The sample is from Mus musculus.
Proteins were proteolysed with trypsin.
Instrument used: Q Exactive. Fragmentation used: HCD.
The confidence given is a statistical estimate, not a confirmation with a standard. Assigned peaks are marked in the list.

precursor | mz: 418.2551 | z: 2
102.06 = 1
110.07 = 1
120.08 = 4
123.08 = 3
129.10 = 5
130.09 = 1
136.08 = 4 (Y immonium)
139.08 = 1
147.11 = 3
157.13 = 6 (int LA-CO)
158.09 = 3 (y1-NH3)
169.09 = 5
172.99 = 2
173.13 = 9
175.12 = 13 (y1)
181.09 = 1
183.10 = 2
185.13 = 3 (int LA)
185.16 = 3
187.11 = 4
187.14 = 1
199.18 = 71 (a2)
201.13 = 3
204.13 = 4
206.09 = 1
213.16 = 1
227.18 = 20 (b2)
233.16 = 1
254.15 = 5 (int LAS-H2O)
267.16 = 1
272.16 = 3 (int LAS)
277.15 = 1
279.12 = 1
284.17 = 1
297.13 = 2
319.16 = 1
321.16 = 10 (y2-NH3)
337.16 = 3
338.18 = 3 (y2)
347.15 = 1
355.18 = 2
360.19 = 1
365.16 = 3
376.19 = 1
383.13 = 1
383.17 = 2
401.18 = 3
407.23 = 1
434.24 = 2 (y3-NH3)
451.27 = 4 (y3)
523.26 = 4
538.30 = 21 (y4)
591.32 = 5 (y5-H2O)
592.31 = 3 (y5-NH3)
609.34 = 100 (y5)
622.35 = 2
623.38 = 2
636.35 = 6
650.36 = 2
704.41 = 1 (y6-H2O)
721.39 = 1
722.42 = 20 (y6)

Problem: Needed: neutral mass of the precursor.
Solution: Subtract 1.00728 from the m/z and multiply the result by 2: 834.496 Da.

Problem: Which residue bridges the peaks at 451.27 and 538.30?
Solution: Between the peaks lies a gap of 87.03, matching serine (S), for which the residue mass is 87.03.

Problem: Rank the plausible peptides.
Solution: LLASLYR
Match probability: 99%
Next best: none in contention

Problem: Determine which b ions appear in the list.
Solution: b2.

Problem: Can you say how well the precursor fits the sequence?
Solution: Calc. m/z 418.2554, error -0.8 ppm.

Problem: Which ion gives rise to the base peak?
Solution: m/z 609.34 is identified as y5, representing the last 5 residues (ASLYR), charge 1+.

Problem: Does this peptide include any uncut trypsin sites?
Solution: Missed sites: 0.